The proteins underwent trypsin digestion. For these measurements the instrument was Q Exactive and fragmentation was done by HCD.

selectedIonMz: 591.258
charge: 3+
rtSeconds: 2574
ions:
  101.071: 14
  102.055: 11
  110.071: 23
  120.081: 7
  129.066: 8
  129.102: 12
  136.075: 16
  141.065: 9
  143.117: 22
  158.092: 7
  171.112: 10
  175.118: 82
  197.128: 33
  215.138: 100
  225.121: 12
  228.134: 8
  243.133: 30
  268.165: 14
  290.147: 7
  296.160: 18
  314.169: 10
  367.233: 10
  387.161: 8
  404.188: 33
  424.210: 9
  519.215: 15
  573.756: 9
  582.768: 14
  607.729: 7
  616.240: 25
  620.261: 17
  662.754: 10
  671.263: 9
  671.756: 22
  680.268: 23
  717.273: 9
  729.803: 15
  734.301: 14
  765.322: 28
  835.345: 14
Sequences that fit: {"ELAVQSATDTNTDNDR with a sodium ion in place of a proton (+21.982 Da) (unlocalised)": "probable"}
Labelled peaks: 175.118 y1; 290.147 y2; 404.188 y3; 519.215 y4; 620.261 y5; 734.301 y6; 835.345 y7; 616.240 y11++; 680.268 y12++; 729.803 y13++; 765.322 y14++; 243.133 b2; 314.169 b3; 158.092 y1-NH3; 387.161 y3-NH3; 717.273 y6-NH3; 607.729 y11-NH3++; 671.263 y12-H2O++; 671.756 y12-NH3++; 225.121 b2-H2O; 296.160 b3-H2O; 102.055 a1; 215.138 a2; 143.117 internal AV-CO; 171.112 internal AV; 228.134 internal VQ; 101.071 immonium Q